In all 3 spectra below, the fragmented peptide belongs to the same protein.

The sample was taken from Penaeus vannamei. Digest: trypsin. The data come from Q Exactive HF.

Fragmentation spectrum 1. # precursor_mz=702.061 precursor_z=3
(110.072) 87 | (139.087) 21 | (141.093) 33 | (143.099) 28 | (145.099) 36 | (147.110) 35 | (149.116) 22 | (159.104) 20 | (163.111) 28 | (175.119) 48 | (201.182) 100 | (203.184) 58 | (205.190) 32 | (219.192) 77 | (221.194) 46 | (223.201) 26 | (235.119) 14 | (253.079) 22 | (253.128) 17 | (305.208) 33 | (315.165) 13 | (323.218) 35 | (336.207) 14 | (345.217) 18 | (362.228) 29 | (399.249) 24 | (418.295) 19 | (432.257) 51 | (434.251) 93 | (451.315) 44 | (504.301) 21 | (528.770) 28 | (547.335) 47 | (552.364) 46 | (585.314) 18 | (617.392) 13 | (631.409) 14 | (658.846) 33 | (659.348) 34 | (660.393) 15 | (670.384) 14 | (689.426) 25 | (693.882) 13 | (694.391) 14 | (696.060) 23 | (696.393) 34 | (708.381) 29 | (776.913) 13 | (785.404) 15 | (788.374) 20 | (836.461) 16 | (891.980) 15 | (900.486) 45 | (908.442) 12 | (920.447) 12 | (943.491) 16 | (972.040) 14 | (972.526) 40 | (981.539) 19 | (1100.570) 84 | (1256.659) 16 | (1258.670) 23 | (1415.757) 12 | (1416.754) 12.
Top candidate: [+304.2054]-EVHDRDLFVHTK[+304.2054] (0.99)
Assigned peaks:
ion	m/z
y1	451.315
y2	552.364
y3	689.426
y3 2+	345.217
y8 2+	660.393
b1	434.251
b3	670.384
b4	785.404
b6 2+	528.770
b7 2+	585.314
b8 2+	658.846
b9	1415.757
b9 2+	708.381
b10 2+	776.913
y3-H2O 2+	336.207
p-H2O 3+	696.060
p-NH3 3+	696.393
imm. H	110.072
b8 2+ isotope	659.348
b9 isotope	1416.754

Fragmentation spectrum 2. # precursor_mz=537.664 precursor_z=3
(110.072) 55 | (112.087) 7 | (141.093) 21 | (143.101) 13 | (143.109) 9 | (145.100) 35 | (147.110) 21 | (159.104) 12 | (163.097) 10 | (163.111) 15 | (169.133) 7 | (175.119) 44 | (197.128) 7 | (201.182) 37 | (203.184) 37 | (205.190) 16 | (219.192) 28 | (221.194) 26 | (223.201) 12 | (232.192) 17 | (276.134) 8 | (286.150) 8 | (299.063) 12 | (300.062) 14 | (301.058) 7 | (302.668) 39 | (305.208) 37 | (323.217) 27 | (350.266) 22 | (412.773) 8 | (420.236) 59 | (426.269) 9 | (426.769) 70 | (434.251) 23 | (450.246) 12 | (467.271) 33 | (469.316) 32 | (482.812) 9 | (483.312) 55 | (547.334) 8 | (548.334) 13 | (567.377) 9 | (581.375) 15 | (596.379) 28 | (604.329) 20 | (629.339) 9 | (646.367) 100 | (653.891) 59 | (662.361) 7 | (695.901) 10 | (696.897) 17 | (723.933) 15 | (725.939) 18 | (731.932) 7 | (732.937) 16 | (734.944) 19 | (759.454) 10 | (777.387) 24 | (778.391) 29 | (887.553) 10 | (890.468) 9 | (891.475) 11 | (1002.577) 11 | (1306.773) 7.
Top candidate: [+304.2054]-DK[+304.2054]IPVFQR (0.98)
Assigned peaks:
ion	m/z
y1	175.119
y3	450.246
y5	646.367
y6	759.454
y7 2+	596.379
b1	420.236
b2 2+	426.769
b3 2+	483.312
b5 2+	581.375
y2-NH3	286.150
y5-NH3	629.339
imm. R-NH3	112.087

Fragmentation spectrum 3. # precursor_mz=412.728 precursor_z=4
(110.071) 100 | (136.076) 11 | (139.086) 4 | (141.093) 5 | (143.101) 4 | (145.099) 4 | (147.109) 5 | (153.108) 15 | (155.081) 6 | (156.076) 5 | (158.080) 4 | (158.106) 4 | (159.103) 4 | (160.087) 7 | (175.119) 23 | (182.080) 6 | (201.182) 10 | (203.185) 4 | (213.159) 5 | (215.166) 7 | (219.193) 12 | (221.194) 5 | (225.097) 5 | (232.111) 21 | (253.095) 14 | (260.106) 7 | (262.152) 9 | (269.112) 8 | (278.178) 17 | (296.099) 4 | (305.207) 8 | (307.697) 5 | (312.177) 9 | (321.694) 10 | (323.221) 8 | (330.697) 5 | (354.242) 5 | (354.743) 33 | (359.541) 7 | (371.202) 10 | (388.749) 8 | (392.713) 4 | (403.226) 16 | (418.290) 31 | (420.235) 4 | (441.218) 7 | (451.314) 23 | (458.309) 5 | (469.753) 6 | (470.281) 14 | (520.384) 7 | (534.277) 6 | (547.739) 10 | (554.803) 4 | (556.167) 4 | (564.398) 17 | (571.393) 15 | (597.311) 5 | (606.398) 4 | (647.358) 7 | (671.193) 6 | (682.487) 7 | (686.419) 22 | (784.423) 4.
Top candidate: [+304.2054]-DNLHPGIGVEHR (0.99)
Assigned peaks:
ion	m/z
y1	175.119
y2	312.177
y3	441.218
y5	597.311
b1	420.235
b2	534.277
b3	647.358
b4	784.423
b4 2+	392.713
b6 2+	469.753
b8 2+	554.803
imm. H	110.071

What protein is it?
Glucosidase II subunit alpha (C7M84_001073, A0A3R7PRD0).

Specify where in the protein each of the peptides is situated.
EVHDRDLFVHTK (456-467), DNLHPGIGVEHR (533-544), DKIPVFQR (771-778).

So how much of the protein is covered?
The covered part amounts to 32 of 921 residues (3%).